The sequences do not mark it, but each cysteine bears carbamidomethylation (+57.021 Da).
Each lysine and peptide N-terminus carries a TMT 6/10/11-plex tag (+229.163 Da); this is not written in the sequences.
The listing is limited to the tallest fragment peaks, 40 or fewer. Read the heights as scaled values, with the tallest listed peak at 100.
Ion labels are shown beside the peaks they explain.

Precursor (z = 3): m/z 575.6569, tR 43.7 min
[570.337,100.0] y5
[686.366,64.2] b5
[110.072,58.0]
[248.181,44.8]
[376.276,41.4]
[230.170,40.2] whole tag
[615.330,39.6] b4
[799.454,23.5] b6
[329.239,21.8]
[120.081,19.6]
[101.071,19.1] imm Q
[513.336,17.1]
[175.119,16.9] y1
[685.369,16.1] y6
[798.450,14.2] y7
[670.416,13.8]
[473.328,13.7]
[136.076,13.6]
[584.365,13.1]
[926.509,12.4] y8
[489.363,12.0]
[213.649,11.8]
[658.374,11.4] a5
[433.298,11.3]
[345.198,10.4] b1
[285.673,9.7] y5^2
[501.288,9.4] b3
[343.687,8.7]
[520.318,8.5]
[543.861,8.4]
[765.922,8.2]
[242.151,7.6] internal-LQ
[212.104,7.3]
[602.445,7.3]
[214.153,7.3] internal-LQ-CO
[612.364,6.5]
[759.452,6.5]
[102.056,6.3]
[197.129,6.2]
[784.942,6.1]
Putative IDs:
#1 N[+0.9840]GVNALQLDPALNR (prob. 0.99)
Modified residues: deamidation on N1; Elemental formula: C71[13C]4H126N21[15N]O24; Error: +4.0 ppm; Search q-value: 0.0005; Source protein: WD repeat-containing protein 48 (Wdr48, A6I3Y0); Location: 31-44; Taxon: Rattus norvegicus; Measured neutral mass: 1723.949 Da; Order not shown by the fragments: G2-V3, P10-N13

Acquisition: The analysed material came from Rattus norvegicus. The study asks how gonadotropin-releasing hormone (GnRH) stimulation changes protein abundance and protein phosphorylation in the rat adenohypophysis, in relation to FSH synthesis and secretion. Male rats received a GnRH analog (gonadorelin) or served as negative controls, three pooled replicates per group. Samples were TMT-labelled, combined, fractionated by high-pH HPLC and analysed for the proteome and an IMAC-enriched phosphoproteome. Recorded for this sample: material: adenohypophysis; multiplexed conditions: negative control and GnRH (gonadorelin) treated. Proteins were digested with trypsin. MS/MS on Q Exactive HF, fragmentation by HCD.